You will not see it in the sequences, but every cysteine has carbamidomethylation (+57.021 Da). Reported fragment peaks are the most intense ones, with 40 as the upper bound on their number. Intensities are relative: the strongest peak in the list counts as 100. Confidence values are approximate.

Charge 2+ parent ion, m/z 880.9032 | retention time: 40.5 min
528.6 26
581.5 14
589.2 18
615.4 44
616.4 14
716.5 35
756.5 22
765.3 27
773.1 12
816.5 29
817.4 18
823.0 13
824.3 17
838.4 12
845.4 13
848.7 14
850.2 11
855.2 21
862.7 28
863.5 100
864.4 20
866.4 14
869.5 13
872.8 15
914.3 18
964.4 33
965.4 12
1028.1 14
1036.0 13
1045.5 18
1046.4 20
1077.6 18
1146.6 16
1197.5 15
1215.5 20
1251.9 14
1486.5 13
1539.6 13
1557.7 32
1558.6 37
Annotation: {"y6": 528.6, "y7": 615.4, "y8": 716.5, "y9": 863.5, "y10": 964.4, "y11": 1077.6, "b8": 1045.5, "b9": 1146.6, "b13": 1486.5, "b14": 1557.7, "y9-H2O": 845.4, "b10-H2O": 1215.5, "b14-H2O": 1539.6, "y7 13C": 616.4, "y9 13C": 864.4, "y10 13C": 965.4, "b14 13C": 1558.6}
Putative peptide: CACYELTFTSGPVAGK [confident]
Modifications: only the fixed ones
Molecular formula: C76H117N19O25S2
Calculated mass: 1759.7909 Da
Cleavages seen: 8 of 15
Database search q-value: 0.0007
Observed mass: 1759.792 Da
Cleavage: one end was not made by the enzyme
Order not shown by the fragments: C1-E5, G11-V13, G15-K16

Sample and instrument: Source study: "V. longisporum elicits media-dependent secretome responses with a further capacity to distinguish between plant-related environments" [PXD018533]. Source species: Verticillium longisporum. Recorded for this sample: strain: Vl43; material: culture supernatant (exoproteome); medium: simulated xylem medium; time: 4 days in test medium after 4 days pre-culture. Digestion of the proteins employed trypsin. Acquisition details: instrument LTQ Orbitrap Velos, fragmentation CID. Fragment masses are of low resolution, good to about 0.5 m/z.